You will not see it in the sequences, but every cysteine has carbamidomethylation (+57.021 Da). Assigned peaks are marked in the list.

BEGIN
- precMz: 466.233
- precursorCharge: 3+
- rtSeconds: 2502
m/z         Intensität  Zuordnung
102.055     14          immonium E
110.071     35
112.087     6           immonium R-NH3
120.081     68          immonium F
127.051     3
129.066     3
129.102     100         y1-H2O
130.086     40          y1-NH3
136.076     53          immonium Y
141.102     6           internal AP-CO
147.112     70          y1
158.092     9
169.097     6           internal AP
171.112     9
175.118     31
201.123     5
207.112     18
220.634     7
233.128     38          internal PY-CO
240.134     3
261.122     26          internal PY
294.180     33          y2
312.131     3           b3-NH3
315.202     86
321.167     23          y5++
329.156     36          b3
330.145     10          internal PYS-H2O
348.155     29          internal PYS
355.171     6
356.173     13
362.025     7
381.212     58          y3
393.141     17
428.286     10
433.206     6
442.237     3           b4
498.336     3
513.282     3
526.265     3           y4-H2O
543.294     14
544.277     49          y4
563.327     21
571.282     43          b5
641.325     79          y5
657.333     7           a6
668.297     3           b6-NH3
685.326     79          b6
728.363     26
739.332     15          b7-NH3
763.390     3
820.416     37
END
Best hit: GDRIENAPYSFK
Confidence: 99%
Next best: none
Modifications: none
Matched intensity: 71%
Cleavages seen: 9 of 11
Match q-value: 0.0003
Measured neutral mass: 1395.677 Da
Stretches of unproven order: G1-R3

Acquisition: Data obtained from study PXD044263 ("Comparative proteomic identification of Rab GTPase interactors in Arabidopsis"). Source organism: Arabidopsis thaliana. Recorded for this sample: strain: Col-0; material: roots; treatment: naphthyl acetic acid; dose: 5 µM; time: 3 days after treatment (17 days growth); medium: 0.3x Murashige and Skoog, 1% sucrose, liquid; extract: anti-GFP co-immunoprecipitation of crosslinked microsomes. For digestion, trypsin was used. These spectra were measured on Q Exactive.